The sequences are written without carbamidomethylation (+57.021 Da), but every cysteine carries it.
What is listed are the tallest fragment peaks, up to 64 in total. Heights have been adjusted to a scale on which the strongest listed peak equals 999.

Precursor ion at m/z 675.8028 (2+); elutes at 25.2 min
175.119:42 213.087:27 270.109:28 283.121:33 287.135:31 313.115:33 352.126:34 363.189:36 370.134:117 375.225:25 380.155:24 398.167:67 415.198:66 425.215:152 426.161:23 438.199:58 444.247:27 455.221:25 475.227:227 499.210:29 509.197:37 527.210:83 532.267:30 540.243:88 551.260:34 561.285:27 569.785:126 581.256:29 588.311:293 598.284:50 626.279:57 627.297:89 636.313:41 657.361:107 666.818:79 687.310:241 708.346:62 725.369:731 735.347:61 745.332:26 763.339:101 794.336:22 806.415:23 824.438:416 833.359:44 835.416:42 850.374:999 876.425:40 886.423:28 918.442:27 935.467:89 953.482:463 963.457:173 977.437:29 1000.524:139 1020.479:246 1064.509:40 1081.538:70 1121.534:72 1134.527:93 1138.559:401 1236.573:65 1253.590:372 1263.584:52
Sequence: ESNGIYFDYSR
Match confidence: 0.99
Calculated mass: 1349.5888 Da | Error: +1.7 ppm | Backbone bonds with an ion: 8 of 10 | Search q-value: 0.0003 | Observed mass: 1349.591 Da | Order not fixed by the main ion series: E1-S2, Y9-S10
Assignments:
y1 175.119
b3-H2O 313.115
b4-H2O 370.134
y3 425.215
y4 540.243
y5 687.310
b7-NH3 794.336
y6 850.374
y7 963.457
y8 1020.479
y9 1134.527

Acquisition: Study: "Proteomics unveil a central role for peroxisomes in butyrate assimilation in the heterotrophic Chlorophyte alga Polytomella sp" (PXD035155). Origin (species): Polytomella sp. SAG 198.80. Experimental condition: strain: SAG 198.80; material: cells; medium: HBP medium with butyrate (1 gC/L); time: exponential growth phase. The proteins underwent trypsin digestion. The instrument used was Q Exactive HF.